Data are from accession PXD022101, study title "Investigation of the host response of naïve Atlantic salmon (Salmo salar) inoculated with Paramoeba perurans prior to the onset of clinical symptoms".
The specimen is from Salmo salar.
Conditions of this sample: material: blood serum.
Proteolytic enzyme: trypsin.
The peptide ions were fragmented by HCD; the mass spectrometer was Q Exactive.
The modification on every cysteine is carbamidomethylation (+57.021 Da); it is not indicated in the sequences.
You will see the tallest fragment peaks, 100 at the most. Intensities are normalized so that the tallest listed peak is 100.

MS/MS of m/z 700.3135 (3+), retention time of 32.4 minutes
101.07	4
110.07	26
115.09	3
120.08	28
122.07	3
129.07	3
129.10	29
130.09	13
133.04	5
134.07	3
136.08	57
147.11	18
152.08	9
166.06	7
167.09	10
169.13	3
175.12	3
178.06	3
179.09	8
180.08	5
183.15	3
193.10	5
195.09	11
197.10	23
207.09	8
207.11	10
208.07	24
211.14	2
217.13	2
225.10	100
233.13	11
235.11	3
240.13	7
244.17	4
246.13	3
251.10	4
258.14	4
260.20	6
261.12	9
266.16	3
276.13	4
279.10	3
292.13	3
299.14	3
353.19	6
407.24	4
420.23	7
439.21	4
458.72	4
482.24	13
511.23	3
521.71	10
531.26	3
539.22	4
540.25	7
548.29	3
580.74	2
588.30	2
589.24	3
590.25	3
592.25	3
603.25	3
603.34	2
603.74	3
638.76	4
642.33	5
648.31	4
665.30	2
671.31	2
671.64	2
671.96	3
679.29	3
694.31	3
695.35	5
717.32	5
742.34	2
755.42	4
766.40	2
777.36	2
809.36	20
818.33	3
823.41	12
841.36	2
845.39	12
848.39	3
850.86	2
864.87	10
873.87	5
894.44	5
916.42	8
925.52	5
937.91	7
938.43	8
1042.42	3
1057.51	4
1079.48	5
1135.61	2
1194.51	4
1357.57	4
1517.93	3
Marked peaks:
* 147.11 = y1 +K
* 260.20 = y2 +L
* 420.23 = y3 +C
* 548.29 = y4 +Q
* 695.35 = y5 +F
* 766.40 = y6 +A
* 823.41 = y7 +G
* 894.44 = y8 +A
* 1057.51 = y9 +Y
* 1194.51 = y10 +D[+21.9819]
* 1357.57 = y11 +Y
* 679.29 = y11^2
* 809.36 = y13^2 +PY
* 873.87 = y14^2 +E
* 937.91 = y15^2 +K
* 225.10 = b2 +SH
* 353.19 = b3 +K
* 482.24 = b4 +E
* 742.34 = b6 +PY
* 1042.42 = b8 +YD[+21.9819]
* 521.71 = b8^2
* 603.25 = b9^2 +Y
* 638.76 = b10^2 +A
* 129.10 = y1-H2O
* 130.09 = y1-NH3
* 531.26 = y4-NH3
* 439.21 = y8-NH3^2
* 589.24 = y10-NH3^2
* 864.87 = y14-H2O^2
* 207.09 = b2-H2O
* 197.10 = a2
* 694.31 = precursor-H2O^3
* 129.07 = int(AG)
* 207.11 = int(YA-CO)
* 233.13 = int(PY-CO)
* 235.11 = int(YA)
* 240.13 = int(KE-H2O)
* 258.14 = int(KE)
* 261.12 = int(PY)
* 266.16 = int(HK)
* 276.13 = int(FQ)
* 292.13 = int(YAG)
* 101.07 = imm(Q)
* 110.07 = imm(H)
* 120.08 = imm(F)
* 133.04 = imm(C(cam))
* 136.08 = imm(Y)
* 603.74 = b9^2 M+1
Best candidate: SHKEPYYDYAGAFQCLK + a sodium ion in place of a proton (+21.982 Da) (site open)
Match probability: 90%
Competing matches: none